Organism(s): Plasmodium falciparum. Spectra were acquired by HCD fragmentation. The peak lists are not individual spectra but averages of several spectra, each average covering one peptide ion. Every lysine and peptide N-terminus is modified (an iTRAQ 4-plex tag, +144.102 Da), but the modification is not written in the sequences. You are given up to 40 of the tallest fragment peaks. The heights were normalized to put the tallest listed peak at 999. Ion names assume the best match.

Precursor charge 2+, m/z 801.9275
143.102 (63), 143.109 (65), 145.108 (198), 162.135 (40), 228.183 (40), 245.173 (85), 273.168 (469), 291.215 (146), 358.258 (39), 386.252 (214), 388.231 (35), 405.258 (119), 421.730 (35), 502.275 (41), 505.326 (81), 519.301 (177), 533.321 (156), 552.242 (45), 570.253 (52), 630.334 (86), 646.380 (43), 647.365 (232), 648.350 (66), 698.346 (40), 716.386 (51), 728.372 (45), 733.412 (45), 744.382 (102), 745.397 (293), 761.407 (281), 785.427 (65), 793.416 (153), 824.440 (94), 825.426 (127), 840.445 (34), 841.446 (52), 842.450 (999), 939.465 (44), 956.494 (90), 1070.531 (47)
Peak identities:
m/z 291.215: y1 +K
m/z 405.258: y2 +N
m/z 519.301: y3 +N
m/z 648.350: y4 +E
m/z 745.397: y5 +P
m/z 842.450: y6 +P
m/z 421.730: y6++
m/z 956.494: y7 +N
m/z 1070.531: y8 +N
m/z 273.168: b1 +Q
m/z 386.252: b2 +I
m/z 533.321: b3 +F
m/z 647.365: b4 +N
m/z 761.407: b5 +N
m/z 388.231: y2-NH3
m/z 502.275: y3-NH3
m/z 728.372: y5-NH3
m/z 824.440: y6-H2O
m/z 825.426: y6-NH3
m/z 939.465: y7-NH3
m/z 630.334: b4-NH3
m/z 744.382: b5-NH3
m/z 840.445: b6-H2O
m/z 245.173: a1
m/z 358.258: a2
m/z 505.326: a3
m/z 733.412: a5
m/z 793.416: precursor-NH3++
m/z 552.242: int(PPENN)
m/z 145.108: cleaved tag
Top hit: QIFNNPPENNK (almost certain, 99%)
Backbone bonds with an ion: 10 of 10